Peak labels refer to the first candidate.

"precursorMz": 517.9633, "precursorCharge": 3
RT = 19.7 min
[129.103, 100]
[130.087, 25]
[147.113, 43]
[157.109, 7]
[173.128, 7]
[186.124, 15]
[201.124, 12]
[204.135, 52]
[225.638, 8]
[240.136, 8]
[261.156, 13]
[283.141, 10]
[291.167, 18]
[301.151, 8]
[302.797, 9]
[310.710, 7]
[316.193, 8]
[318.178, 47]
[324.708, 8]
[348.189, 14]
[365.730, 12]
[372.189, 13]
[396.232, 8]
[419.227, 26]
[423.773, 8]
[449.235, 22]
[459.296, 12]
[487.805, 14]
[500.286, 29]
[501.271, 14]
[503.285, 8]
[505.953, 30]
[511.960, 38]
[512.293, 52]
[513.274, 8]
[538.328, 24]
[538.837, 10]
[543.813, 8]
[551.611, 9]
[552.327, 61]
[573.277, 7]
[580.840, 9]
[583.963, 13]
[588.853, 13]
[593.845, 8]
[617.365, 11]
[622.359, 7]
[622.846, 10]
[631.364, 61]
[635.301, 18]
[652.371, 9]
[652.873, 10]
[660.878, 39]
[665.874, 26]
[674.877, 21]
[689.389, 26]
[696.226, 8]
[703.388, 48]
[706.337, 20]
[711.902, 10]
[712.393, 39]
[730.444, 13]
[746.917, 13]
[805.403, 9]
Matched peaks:
147.113: y1
204.135: y2
291.167: y3
348.189: y4
449.235: y5
635.301: y7
706.337: y8
805.403: y9
225.638: b3++
324.708: b5++
423.773: b7++
459.296: b8++
487.805: b9++
552.327: b10++
631.364: b12++
674.877: b13++
703.388: b14++
129.103: y1-H2O
130.087: y1-NH3
186.124: y2-H2O
689.389: y14-H2O++
316.193: b5-NH3++
730.444: b6-NH3
365.730: b6-NH3++
543.813: b10-NH3++
593.845: b11-H2O++
622.359: b12-H2O++
622.846: b12-NH3++
665.874: b13-H2O++
511.960: precursor-H2O+++
512.293: precursor-NH3+++
Suggested sequence: RHRVVVVAGETGSGK
Confidence: confident
Modifications: none | Monoisotopic mass: 1550.8641 Da | Precursor mass error: +2.5 ppm | Bond coverage: 11 of 14 | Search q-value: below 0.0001 | Source protein: ATP-dependent RNA helicase DHX29 (Dhx29, Q6PGC1) | Residues: 586-600 | Measured neutral mass: 1550.868 Da

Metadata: Organism of origin: Mus musculus. The sample: strain: NRAS-mutated mouse melanoma cells; material: cultured melanoma cells; medium: HAM F-12 with 10% fetal bovine serum; extract: anti-ARAF immunoprecipitation, on-bead tryptic digest. Digestion enzyme: trypsin. Data were collected with HCD fragmentation on Q Exactive HF-X.